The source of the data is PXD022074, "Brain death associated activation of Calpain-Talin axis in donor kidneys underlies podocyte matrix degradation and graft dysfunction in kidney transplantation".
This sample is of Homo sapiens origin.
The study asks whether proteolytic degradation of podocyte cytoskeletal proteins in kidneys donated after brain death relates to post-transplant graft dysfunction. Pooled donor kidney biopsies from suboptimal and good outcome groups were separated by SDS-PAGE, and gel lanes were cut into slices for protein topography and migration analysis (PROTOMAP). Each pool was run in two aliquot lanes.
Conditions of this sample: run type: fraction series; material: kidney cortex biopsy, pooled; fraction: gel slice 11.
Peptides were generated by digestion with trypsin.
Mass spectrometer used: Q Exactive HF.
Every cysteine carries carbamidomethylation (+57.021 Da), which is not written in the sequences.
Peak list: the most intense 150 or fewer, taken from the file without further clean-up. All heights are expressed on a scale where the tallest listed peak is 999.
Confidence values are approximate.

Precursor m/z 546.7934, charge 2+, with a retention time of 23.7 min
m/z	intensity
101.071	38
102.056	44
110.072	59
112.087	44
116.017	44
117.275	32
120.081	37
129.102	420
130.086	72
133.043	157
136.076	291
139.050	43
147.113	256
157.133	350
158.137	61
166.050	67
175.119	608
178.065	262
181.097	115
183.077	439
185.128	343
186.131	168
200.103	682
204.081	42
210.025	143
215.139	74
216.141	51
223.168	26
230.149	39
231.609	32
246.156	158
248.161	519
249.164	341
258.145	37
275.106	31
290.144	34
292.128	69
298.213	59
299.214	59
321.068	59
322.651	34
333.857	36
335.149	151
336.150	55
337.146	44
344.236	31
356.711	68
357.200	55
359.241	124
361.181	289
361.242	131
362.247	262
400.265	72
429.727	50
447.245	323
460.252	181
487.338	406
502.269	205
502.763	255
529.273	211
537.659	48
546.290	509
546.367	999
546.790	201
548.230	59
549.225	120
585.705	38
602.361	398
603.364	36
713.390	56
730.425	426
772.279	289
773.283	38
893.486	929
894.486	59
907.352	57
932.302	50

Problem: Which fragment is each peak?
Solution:
175.119: y1 +R
246.156: y2 +A
359.241: y3 +L
487.338: y4 +K
602.361: y5 +D
730.425: y6 +Q
893.486: y7 +Y
447.245: y7++
200.103: b2 +AQ
713.390: y6-NH3
356.711: y6-H2O++
357.200: y6-NH3++
502.269: y8-H2O++
502.763: y8-NH3++
183.077: b2-NH3
546.790: parent++
157.133: internal LA-CO
185.128: internal LA
292.128: internal QY
101.071: imm. Q
112.087: imm. R-NH3
136.076: imm. Y
158.137: internal LA-CO 13C
603.364: y5 13C
894.486: y7 13C

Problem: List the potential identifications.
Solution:
1. AQYQDKLAR 99%

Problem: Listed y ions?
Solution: y1, y2, y3, y4, y5, y6 and y7.

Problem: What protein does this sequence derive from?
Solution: ATPase family AAA domain-containing protein 3A (ATAD3A, Q9NVI7), residues 130 to 138 (other genes whose proteins hold it: 1).